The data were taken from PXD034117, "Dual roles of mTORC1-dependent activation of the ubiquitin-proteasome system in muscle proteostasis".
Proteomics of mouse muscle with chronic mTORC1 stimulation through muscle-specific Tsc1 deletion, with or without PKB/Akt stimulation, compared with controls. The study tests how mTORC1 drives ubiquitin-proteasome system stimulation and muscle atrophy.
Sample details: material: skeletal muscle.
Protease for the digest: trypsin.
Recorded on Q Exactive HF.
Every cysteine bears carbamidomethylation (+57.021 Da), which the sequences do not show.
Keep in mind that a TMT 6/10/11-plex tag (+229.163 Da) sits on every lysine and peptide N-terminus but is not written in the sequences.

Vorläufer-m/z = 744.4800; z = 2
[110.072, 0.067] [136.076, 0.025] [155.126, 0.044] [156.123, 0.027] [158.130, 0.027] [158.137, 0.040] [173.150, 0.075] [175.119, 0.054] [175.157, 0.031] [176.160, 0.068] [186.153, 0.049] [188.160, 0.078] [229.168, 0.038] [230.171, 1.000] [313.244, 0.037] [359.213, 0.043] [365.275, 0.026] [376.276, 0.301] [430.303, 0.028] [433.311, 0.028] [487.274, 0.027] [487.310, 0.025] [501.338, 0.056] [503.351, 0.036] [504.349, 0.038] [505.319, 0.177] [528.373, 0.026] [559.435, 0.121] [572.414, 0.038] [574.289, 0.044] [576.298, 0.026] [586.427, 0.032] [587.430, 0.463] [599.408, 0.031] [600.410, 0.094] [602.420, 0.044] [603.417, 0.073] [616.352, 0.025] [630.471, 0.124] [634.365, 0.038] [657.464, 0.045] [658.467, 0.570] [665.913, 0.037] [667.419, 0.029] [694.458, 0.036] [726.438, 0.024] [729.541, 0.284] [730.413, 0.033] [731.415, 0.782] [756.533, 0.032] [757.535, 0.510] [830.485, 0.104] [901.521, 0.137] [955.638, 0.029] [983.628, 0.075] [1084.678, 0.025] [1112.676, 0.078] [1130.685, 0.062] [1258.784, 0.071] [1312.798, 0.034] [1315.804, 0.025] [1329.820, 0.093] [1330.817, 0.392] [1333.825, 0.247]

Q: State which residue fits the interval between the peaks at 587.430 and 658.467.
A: With a residue mass of 71.037, alanine (A) matches the gap of 71.037.

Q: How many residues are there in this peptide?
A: Residues: 7.

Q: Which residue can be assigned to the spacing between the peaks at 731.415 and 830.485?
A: The gap equals 99.070 and corresponds to valine (V), which has a residue mass of 99.068.

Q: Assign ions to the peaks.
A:
  376.28 y1
  505.32 y2
  634.37 y3
  731.42 y4
  830.49 y5
  901.52 y6
  587.43 b1
  658.47 b2
  757.54 b3
  983.63 b5
  1112.68 b6
  487.31 y2-18
  616.35 y3-18
  559.44 a1
  630.47 a2
  729.54 a3
  955.64 a5
  1084.68 a6
  230.17 cleaved tag

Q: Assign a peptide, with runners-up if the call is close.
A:
* KAVPEEK [high]